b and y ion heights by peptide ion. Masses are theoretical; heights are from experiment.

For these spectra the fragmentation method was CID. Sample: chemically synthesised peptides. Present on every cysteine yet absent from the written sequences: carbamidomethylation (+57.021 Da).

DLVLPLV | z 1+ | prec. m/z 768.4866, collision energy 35
1. 229.118,30 <b2>
2. 328.187,999 <b3>
3. 441.271,350 <b4>
4. 538.324,50 <b5>
5. 540.376,30 <y5>
6. 651.408,190 <b6>

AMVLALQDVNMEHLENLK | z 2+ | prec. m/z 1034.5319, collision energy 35
1. 302.153,36 <b3>
2. 374.240,144 <y3>
3. 415.237,120 <b4>
4. 486.274,361 <b5>
5. 503.282,205 <y4>
6. 564.279,24 <y9^2>
7. 599.359,313 <b6>
8. 613.814,132 <y10^2>
9. 616.366,241 <y5>
10. 671.327,36 <y11^2>
11. 726.852,217 <b13^2>
12. 727.417,265 <b7>
13. 735.356,120 <y12^2>
14. 753.425,554 <y6>
15. 783.394,60 <b14^2>
16. 791.898,313 <y13^2>
17. 827.417,337 <y14^2>
18. 842.444,253 <b8>
19. 847.916,96 <b15^2>
20. 882.468,397 <y7>
21. 883.959,361 <y15^2>
22. 904.937,180 <b16^2>
23. 933.493,325 <y16^2>
24. 941.512,156 <b9>
25. 961.479,253 <b17^2>
26. 999.013,144 <y17^2>
27. 1013.508,397 <y8>
28. 1055.555,72 <b10>
29. 1127.551,782 <y9>
30. 1186.596,241 <b11>
31. 1226.620,686 <y10>
32. 1315.638,96 <b12>
33. 1341.647,999 <y11>
34. 1452.697,626 <b13>
35. 1469.705,710 <y12>
36. 1565.781,301 <b14>
37. 1582.789,409 <y13>
38. 1653.827,229 <y14>
39. 1694.824,217 <b15>
40. 1766.911,48 <y15>
41. 1808.867,96 <b16>
42. 1921.951,60 <b17>

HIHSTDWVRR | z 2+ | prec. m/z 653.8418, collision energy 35
1. 251.150,128 <b2>
2. 388.209,42 <b3>
3. 460.241,64 <y7^2>
4. 475.241,21 <b4>
5. 488.735,42 <b8^2>
6. 528.770,383 <y8^2>
7. 566.786,64 <b9^2>
8. 576.289,128 <b5>
9. 585.312,234 <y9^2>
10. 616.368,999 <y4>
11. 691.316,744 <b6>
12. 731.395,42 <y5>
13. 832.442,21 <y6>
14. 919.474,85 <y7>
15. 976.464,42 <b8>
16. 1056.533,106 <y8>
17. 1132.565,276 <b9>

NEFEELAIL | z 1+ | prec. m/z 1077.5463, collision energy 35
1. 649.246,20 <b5>
2. 762.330,90 <b6>
3. 833.368,450 <b7>
4. 834.461,10 <y7>
5. 946.452,999 <b8>

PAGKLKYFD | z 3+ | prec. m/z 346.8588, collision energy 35
1. 134.045,320 <y1>
2. 169.097,80 <b2>
3. 226.119,40 <b3>
4. 234.152,30 <b5^2>
5. 281.113,50 <y2>
6. 286.639,10 <y4^2>
7. 298.200,50 <b6^2>
8. 354.214,50 <b4>
9. 379.732,50 <b7^2>
10. 435.740,130 <y7^2>
11. 444.177,60 <y3>
12. 453.266,999 <b8^2>
13. 467.298,20 <b5>
14. 471.258,400 <y8^2>
15. 572.271,70 <y4>
16. 595.393,30 <b6>
17. 685.356,10 <y5>

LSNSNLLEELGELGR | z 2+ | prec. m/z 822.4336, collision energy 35
1. 232.140,40 <y2>
2. 315.166,20 <b3>
3. 345.224,270 <y3>
4. 402.198,20 <b4>
5. 474.267,240 <y4>
6. 516.241,70 <b5>
7. 531.289,939 <y5>
8. 564.817,10 <y10^2>
9. 629.325,180 <b6>
10. 644.373,420 <y6>
11. 722.376,110 <y13^2>
12. 742.409,130 <b7>
13. 765.892,60 <y14^2>
14. 773.415,569 <y7>
15. 871.452,90 <b8>
16. 902.458,869 <y8>
17. 1000.495,130 <b9>
18. 1015.542,999 <y9>
19. 1113.579,280 <b10>
20. 1128.626,290 <y10>
21. 1170.600,110 <b11>
22. 1242.669,160 <y11>
23. 1299.643,180 <b12>
24. 1329.701,90 <y12>
25. 1412.727,170 <b13>
26. 1443.744,20 <y13>
27. 1469.748,40 <b14>

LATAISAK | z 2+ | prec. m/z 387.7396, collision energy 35
1. 147.113,20 <y1>
2. 185.128,360 <b2>
3. 286.176,50 <b3>
4. 295.679,40 <y6^2>
5. 305.182,40 <y3>
6. 331.198,20 <y7^2>
7. 357.213,50 <b4>
8. 418.266,70 <y4>
9. 470.297,20 <b5>
10. 489.303,200 <y5>
11. 590.351,999 <y6>
12. 661.388,100 <y7>

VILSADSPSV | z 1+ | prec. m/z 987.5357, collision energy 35
1. 302.171,80 <y3>
2. 326.244,20 <b3>
3. 389.203,100 <y4>
4. 413.276,30 <b4>
5. 484.313,90 <b5>
6. 575.267,70 <y6>
7. 599.340,170 <b6>
8. 662.299,300 <y7>
9. 686.372,999 <b7>
10. 775.383,350 <y8>
11. 783.425,80 <b8>
12. 870.457,260 <b9>
13. 888.467,30 <y9>

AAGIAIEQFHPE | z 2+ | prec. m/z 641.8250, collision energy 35
1. 200.103,40 <b3>
2. 245.113,100 <y2>
3. 313.187,170 <b4>
4. 382.172,180 <y3>
5. 384.224,250 <b5>
6. 393.674,10 <y6^2>
7. 450.217,10 <y7^2>
8. 485.735,50 <y8^2>
9. 497.308,260 <b6>
10. 519.772,40 <b10^2>
11. 529.241,240 <y4>
12. 542.277,70 <y9^2>
13. 568.298,270 <b11^2>
14. 570.788,240 <y10^2>
15. 606.306,80 <y11^2>
16. 626.351,170 <b7>
17. 657.299,250 <y5>
18. 754.409,160 <b8>
19. 786.342,809 <y6>
20. 899.426,599 <y7>
21. 901.478,210 <b9>
22. 970.463,999 <y8>
23. 1038.537,140 <b10>
24. 1083.547,20 <y9>
25. 1135.589,40 <b11>
26. 1140.568,20 <y10>

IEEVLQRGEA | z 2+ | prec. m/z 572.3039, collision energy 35
1. 219.098,30 <y2>
2. 243.134,180 <b2>
3. 337.185,20 <y6^2>
4. 372.177,120 <b3>
5. 386.719,20 <y7^2>
6. 432.220,120 <y4>
7. 434.748,40 <b7^2>
8. 451.241,70 <y8^2>
9. 463.259,110 <b8^2>
10. 471.245,210 <b4>
11. 515.762,390 <y9^2>
12. 527.780,999 <b9^2>
13. 560.279,330 <y5>
14. 584.329,80 <b5>
15. 673.363,250 <y6>
16. 712.388,50 <b6>
17. 772.431,140 <y7>
18. 868.489,120 <b7>
19. 901.474,220 <y8>
20. 925.510,80 <b8>
21. 1030.516,20 <y9>

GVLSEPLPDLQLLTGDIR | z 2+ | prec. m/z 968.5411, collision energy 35
1. 288.203,30 <y2>
2. 357.213,10 <b4>
3. 403.230,20 <y3>
4. 460.251,90 <y4>
5. 486.256,100 <b5>
6. 561.299,190 <y5>
7. 583.309,20 <b6>
8. 620.848,80 <y11^2>
9. 674.383,120 <y6>
10. 696.393,170 <b7>
11. 725.917,350 <y13^2>
12. 787.467,130 <y7>
13. 790.438,70 <y14^2>
14. 793.445,10 <b8>
15. 833.954,150 <y15^2>
16. 890.496,160 <y16^2>
17. 908.472,30 <b9>
18. 915.526,110 <y8>
19. 940.030,30 <y17^2>
20. 1021.556,40 <b10>
21. 1028.610,70 <y9>
22. 1143.637,20 <y10>
23. 1149.615,50 <b11>
24. 1240.690,729 <y11>
25. 1262.699,50 <b12>
26. 1353.774,40 <y12>
27. 1375.783,70 <b13>
28. 1450.826,999 <y13>
29. 1476.831,40 <b14>
30. 1579.869,40 <y14>
31. 1648.879,20 <b16>
32. 1666.901,40 <y15>
33. 1761.963,20 <b17>

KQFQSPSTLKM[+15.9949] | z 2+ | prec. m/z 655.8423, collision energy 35
1. 257.161,40 <b2>
2. 294.148,290 <y2>
3. 358.690,20 <b6^2>
4. 404.229,100 <b3>
5. 407.232,120 <y3>
6. 452.730,40 <b8^2>
7. 454.231,20 <y8^2>
8. 508.280,130 <y4>
9. 509.272,60 <b9^2>
10. 527.766,160 <y9^2>
11. 532.288,110 <b4>
12. 573.319,170 <b10^2>
13. 591.795,380 <y10^2>
14. 595.312,60 <y5>
15. 619.320,260 <b5>
16. 692.365,500 <y6>
17. 716.373,30 <b6>
18. 779.397,370 <y7>
19. 803.405,70 <b7>
20. 904.452,200 <b8>
21. 907.455,110 <y8>
22. 1017.536,999 <b9>
23. 1054.524,450 <y9>
24. 1145.631,340 <b10>
25. 1182.582,220 <y10>

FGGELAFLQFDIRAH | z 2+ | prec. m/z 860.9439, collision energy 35
1. 262.119,10 <b3>
2. 383.215,330 <y3>
3. 391.161,80 <b4>
4. 443.730,20 <y7^2>
5. 496.299,859 <y4>
6. 500.272,40 <y8^2>
7. 504.245,90 <b5>
8. 573.806,100 <y9^2>
9. 575.282,220 <b6>
10. 609.325,110 <y10^2>
11. 611.326,420 <y5>
12. 665.867,140 <y11^2>
13. 722.351,310 <b7>
14. 730.388,70 <y12^2>
15. 747.891,40 <b13^2>
16. 758.394,749 <y6>
17. 758.899,619 <y13^2>
18. 783.409,110 <b14^2>
19. 787.410,100 <y14^2>
20. 835.435,390 <b8>
21. 886.453,879 <y7>
22. 963.493,200 <b9>
23. 999.537,999 <y8>
24. 1110.562,150 <b10>
25. 1146.605,929 <y9>
26. 1217.643,519 <y10>
27. 1225.589,360 <b11>
28. 1330.727,70 <y11>
29. 1338.673,150 <b12>
30. 1494.774,220 <b13>
31. 1565.811,370 <b14>

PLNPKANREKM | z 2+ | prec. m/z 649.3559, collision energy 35
1. 211.144,80 <b2>
2. 278.153,30 <y2>
3. 325.187,290 <b3>
4. 407.196,10 <y3>
5. 422.240,20 <b4>
6. 438.740,90 <y7^2>
7. 446.262,10 <b8^2>
8. 487.266,120 <y8^2>
9. 510.783,40 <b9^2>
10. 544.287,549 <y9^2>
11. 550.335,30 <b5>
12. 563.297,30 <y4>
13. 574.830,999 <b10^2>
14. 600.830,150 <y10^2>
15. 621.372,40 <b6>
16. 677.340,60 <y5>
17. 748.377,200 <y6>
18. 876.472,40 <y7>
19. 891.516,30 <b8>
20. 973.525,829 <y8>
21. 1020.559,70 <b9>
22. 1087.568,90 <y9>